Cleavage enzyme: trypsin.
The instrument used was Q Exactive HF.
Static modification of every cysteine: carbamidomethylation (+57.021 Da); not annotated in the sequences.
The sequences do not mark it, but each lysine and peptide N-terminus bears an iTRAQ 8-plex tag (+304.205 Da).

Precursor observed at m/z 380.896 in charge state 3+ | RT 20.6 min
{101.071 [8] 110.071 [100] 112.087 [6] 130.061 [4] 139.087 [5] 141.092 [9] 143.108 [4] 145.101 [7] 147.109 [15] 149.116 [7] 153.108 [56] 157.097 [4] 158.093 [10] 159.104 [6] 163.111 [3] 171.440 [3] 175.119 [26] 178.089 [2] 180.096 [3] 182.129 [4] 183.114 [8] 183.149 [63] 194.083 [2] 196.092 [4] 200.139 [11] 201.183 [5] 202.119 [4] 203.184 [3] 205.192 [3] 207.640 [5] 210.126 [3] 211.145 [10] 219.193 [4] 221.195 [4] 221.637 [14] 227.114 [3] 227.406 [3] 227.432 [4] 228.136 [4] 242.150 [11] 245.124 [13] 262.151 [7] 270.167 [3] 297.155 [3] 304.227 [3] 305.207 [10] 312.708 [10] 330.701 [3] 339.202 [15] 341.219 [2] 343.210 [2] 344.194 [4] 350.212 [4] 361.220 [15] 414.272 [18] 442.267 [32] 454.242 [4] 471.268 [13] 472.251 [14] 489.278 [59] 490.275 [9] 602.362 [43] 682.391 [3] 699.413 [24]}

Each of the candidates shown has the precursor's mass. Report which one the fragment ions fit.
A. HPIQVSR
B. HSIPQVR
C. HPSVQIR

A, peptide HPIQVSR. Matching the b and y ions to the spectrum gives 10 for A, 5 for B and 7 for C.

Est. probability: 98%
Fragment assignments: 175.119 = y_1 | 262.151 = y_2 | 361.220 = y_3 | 489.278 = y_4 | 602.362 = y_5 | 699.413 = y_6 | 350.212 = y_6 2+ | 442.267 = b_1 | 221.637 = b_1 2+ | 270.167 = b_2 2+ | 158.093 = y_1-NH3 | 245.124 = y_2-NH3 | 343.210 = y_3-H2O | 344.194 = y_3-NH3 | 471.268 = y_4-H2O | 472.251 = y_4-NH3 | 682.391 = y_6-NH3 | 414.272 = a_1 | 183.149 = internal PI-CO | 200.139 = internal QV-CO | 211.145 = internal PI | 228.136 = internal QV | 242.150 = internal IQ | 339.202 = internal PIQ | 341.219 = internal IQV | 101.071 = Q immonium | 110.071 = H immonium | 112.087 = R-NH3 immonium